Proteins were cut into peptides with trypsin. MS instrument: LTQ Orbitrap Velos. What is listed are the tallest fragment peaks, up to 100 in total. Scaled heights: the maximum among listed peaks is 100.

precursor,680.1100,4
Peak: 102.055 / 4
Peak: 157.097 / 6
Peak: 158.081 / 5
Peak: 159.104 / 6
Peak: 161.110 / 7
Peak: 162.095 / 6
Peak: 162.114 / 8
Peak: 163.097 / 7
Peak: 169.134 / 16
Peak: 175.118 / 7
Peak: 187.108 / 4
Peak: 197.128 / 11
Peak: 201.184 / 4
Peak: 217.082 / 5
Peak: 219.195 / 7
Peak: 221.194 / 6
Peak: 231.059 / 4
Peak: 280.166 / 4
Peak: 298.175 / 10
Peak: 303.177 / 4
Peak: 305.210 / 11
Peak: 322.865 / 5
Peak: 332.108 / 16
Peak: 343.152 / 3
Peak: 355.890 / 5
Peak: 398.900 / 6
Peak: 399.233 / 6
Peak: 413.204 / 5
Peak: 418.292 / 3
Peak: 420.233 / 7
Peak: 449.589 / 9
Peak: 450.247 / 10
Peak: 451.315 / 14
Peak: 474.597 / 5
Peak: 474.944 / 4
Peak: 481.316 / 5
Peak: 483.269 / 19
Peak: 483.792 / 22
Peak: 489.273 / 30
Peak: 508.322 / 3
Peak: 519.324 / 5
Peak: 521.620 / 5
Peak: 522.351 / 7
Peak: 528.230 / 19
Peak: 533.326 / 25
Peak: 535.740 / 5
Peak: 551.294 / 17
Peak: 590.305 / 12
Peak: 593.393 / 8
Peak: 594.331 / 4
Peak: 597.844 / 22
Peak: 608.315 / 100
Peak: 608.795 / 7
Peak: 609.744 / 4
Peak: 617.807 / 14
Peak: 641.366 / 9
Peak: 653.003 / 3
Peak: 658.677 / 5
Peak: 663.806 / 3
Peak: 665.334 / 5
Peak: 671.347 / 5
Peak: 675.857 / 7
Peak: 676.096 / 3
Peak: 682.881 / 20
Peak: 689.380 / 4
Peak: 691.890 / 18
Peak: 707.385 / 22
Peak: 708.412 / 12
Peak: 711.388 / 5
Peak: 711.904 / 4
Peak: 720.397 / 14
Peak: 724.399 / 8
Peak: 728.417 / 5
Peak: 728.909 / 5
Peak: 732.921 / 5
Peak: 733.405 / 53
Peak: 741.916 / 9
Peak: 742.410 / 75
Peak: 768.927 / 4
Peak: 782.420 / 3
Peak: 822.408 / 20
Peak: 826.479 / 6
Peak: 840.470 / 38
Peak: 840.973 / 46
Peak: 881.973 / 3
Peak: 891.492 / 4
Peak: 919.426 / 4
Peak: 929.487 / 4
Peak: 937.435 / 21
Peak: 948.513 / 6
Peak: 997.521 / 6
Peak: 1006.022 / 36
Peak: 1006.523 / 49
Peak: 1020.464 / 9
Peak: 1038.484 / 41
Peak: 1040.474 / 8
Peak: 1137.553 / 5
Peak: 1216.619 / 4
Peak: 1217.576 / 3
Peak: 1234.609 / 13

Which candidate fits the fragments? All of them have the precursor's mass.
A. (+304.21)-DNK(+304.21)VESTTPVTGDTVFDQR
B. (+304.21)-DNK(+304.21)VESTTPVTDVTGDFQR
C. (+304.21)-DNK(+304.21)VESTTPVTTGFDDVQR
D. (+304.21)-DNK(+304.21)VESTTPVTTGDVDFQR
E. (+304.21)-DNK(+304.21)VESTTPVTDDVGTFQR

Answer: E
Matching the b and y ions to the spectrum gives 15 for A, 18 for B, 15 for C, 16 for D and 22 for E.

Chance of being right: 99%
Marked peaks:
imm E 102.055
internal-VG 157.097
internal-PV-CO 169.134
y1 175.118
internal-PV 197.128
internal-ES 217.082
internal-DD 231.059
internal-TPV-H2O 280.166
internal-TPV 298.175
y2 303.177
intact tag 305.210
internal-TDD 332.108
internal-PVTD 413.204
b1 420.233
y3 450.247
b3^2 483.792
internal-PVTDD 528.230
b4^2 533.326
y4 551.294
y5-H2O 590.305
b5^2 597.844
y5 608.315
y11-H2O^2 608.795
y11^2 617.807
b6^2 641.366
prec-NH3^4 675.857
b7-H2O^2 682.881
y6-H2O 689.380
b7^2 691.890
y6 707.385
b8-H2O^2 733.405
b8^2 742.410
b9-NH3^2 782.420
y7 822.408
b10^2 840.470
b10^2+i 840.973
y8-H2O 919.426
y8 937.435
b12^2 948.513
b13-NH3^2 997.521
b13^2 1006.022
b13^2+i 1006.523
y9-H2O 1020.464
y9 1038.484
y10 1137.553
y11-NH3 1217.576
y11 1234.609